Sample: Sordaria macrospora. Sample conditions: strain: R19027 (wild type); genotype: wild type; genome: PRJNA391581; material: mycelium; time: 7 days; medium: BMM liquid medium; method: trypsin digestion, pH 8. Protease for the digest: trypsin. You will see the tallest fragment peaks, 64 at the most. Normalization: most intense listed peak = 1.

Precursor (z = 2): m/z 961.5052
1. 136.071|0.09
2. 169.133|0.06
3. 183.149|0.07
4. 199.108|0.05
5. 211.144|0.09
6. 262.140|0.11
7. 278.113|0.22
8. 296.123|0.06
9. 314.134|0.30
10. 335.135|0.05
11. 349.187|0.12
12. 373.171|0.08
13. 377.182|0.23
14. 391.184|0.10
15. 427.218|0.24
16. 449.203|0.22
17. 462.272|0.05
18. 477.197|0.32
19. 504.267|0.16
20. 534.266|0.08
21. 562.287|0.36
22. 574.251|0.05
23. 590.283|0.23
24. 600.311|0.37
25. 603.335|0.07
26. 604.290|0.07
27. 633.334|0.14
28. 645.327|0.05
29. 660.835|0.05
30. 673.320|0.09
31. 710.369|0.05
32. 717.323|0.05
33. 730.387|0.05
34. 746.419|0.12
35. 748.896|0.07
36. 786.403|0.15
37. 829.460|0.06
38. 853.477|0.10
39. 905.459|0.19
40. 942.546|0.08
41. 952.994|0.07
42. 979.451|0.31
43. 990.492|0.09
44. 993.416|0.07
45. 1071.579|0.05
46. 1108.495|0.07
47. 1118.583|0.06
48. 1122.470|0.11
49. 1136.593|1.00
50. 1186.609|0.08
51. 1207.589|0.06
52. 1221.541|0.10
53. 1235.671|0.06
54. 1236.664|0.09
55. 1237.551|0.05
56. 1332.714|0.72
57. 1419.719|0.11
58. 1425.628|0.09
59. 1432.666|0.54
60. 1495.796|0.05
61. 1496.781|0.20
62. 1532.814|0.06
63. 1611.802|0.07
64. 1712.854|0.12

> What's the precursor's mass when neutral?
A neutral mass of 1920.996 Da follows from (m/z − 1.00728) × 2.

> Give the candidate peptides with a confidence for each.
IPTDYPVPGEHLVIEDK
Assignment confidence: 90%

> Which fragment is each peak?
y10	1136.593
y12	1332.714
a5	562.287
int(PTDY)	477.197
int(PTD)	314.134
b4	427.218
b5	590.283
y4	504.267
b7	786.403
int(PGEHLV)	633.334
y2	262.140
y3	391.184
y7	853.477
int(PTDYPV)	673.320
b2	211.144
y3-18	373.171
int(PGEHL)	534.266
y5	603.335
a2	183.149
precursor-17^2+	952.994
int(PTD-18)	296.123
y10-18	1118.583
y11	1235.671
int(PTDYP)	574.251
Probably co-isolated: GGYVIPVQEPGMTTTESR, 2+, precursor 961.47. Ions: b3 278.113, b4 377.182, y9 979.451, y10 1108.495, y13 1432.666